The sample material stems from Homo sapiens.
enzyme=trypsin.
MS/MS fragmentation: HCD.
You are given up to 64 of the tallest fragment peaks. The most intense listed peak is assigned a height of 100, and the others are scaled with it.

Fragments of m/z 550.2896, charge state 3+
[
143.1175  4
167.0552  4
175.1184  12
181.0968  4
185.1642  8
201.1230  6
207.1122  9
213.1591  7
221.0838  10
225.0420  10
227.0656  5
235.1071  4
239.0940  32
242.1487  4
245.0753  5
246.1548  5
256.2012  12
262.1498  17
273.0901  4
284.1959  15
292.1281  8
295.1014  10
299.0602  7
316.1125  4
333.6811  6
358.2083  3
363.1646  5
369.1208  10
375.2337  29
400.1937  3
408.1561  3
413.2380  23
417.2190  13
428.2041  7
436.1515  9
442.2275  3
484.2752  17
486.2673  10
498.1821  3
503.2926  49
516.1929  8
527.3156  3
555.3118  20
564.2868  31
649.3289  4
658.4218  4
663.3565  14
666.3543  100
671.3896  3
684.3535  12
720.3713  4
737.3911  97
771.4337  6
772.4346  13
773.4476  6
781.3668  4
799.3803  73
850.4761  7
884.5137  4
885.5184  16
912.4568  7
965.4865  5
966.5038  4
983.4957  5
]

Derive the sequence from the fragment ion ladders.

The neutral mass of the precursor (m/z 550.2896, 3+) is 1647.847 Da.

y series | from C-terminus | start H2O + H+ (19.018):
y1 175.1184: +156.1006 = R
y2 262.1498: +87.0314 = S
y3 375.2337: +113.0839 = L/I
y4 503.2926: +128.0589 = Q
y5 666.3543: +163.0617 = Y
y6 737.3911: +71.0368 = A
y7 850.4761: +113.0850 = L/I
Final y -> MH+: 798.38 = a stretch that the mass alone does not identify

b-ion ladder, read starting at the N-terminus, from a single proton (1.007):
b 284.1959: +283.1886 = a stretch that the mass alone does not identify
b 413.2380: +129.0421 = E
b 484.2752: +71.0372 = A
b 555.3118: +71.0366 = A
b 684.3535: +129.0417 = E
b 799.3803: +115.0268 = D
b 912.4568: +113.0765 = L/I
b 983.4957: +71.0389 = A

These steps get as far as (283.1886 Da)EAAEDLAYQLSR, leaving the gaps open. L stands for leucine or isoleucine, which have the same mass.

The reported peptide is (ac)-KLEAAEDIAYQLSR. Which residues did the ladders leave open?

The gap of 283.1886 is (ac)-KL, calculated 283.190.
Peptide mass: 1647.847 Da (calculated).

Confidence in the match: very strong, 99%
Identified fragments: 143.1175 [a1], 175.1184 [y1], 201.1230 [int(LS)], 207.1122 [int(AY-28)], 227.0656 [int(ED-18)], 235.1071 [int(AY)], 242.1487 [int(QL)], 245.0753 [int(ED)], 256.2012 [a2], 262.1498 [y2], 284.1959 [b2], 292.1281 [int(YQ)], 316.1125 [int(AED)], 333.6811 [y5^2], 358.2083 [y3-17], 363.1646 [int(AYQ)], 375.2337 [y3], 400.1937 [b7^2], 413.2380 [b3], 484.2752 [b4], 486.2673 [y4-17], 503.2926 [y4], 527.3156 [a5], 555.3118 [b5], 649.3289 [y5-17], 666.3543 [y5], 684.3535 [b6], 720.3713 [y6-17], 737.3911 [y6], 781.3668 [b7-18], 799.3803 [b7], 850.4761 [y7], 912.4568 [b8], 983.4957 [b9]